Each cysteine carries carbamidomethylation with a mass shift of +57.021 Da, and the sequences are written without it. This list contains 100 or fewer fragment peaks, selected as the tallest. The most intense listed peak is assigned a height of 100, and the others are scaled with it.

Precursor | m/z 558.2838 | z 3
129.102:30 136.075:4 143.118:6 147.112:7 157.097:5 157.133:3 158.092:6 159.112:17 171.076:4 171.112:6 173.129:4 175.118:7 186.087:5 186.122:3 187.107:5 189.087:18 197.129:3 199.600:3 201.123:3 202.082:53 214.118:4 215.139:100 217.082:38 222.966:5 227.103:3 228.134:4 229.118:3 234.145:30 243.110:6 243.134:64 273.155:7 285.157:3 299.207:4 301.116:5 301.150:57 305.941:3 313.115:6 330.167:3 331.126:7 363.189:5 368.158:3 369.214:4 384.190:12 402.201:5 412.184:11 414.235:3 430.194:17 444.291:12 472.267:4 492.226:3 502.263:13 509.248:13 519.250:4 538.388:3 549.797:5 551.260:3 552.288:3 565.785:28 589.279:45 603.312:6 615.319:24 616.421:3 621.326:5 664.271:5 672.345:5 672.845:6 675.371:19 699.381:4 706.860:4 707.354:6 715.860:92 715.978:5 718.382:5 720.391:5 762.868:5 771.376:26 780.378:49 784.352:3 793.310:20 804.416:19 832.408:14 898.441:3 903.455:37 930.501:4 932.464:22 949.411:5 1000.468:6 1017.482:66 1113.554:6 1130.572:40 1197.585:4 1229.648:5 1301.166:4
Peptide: IESNVINADKPEESK
Chance of being right: 99%
Formula: C70H117N19O28; Calculated mass: 1671.8315 Da; Error: -1.2 ppm; Protein match: ATP synthase subunit beta (atpD, P26527); Location: 207-221; Peptide ends: one end was not made by the enzyme; Stretches of unproven order: D9-K10
Fragment ions: 129.102 [y1-H2O] | 147.112 [y1] | 158.092 [int(NA-CO)] | 186.087 [int(NA)] | 186.122 [int(NV-CO)] | 189.087 [int(ES-CO)] | 202.082 [int(SN)] | 214.118 [int(NV)] | 215.139 [a2] | 217.082 [int(ES)] | 227.103 [int(PE)] | 228.134 [int(IN)] | 234.145 [y2] | 243.134 [b2] | 301.116 [int(NAD)] | 301.150 [int(SNV)] | 313.115 [int(ESN-H2O)] | 330.167 [b3] | 331.126 [int(ESN)] | 363.189 [y3] | 414.235 [int(SNVI)] | 430.194 [int(ESNV)] | 492.226 [y4] | 509.248 [y9(2+)] | 552.288 [precursor-H2O(3+)] | 565.785 [y10(2+)] | 589.279 [y5] | 615.319 [y11(2+)] | 672.345 [y12(2+)] | 672.845 [y12(2+) 13C] | 706.860 [y13-H2O(2+)] | 707.354 [y13-NH3(2+)] | 715.860 [y13(2+)] | 771.376 [y14-H2O(2+)] | 780.378 [y14(2+)] | 832.408 [y7] | 903.455 [y8] | 1000.468 [y9-NH3] | 1017.482 [y9] | 1113.554 [y10-NH3] | 1130.572 [y10] | 1229.648 [y11]

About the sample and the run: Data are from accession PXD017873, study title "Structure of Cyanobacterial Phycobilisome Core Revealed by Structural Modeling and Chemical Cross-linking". The analysed material came from Synechocystis sp. PCC 6803 substr. GT-S. The study aims to model the structure of the cyanobacterial phycobilisome core and its coupling to the photosystems. Isolated phycobilisome core preparations were cross-linked with an isotope-coded cross-linker, and the cross-links were identified by mass spectrometry. The cross-link restraints were combined with homology modeling. Sample conditions: treatment: BS3 chemical cross-linking. Enzyme used for proteolysis: trypsin. Measurements were performed with Q Exactive HF as the instrument.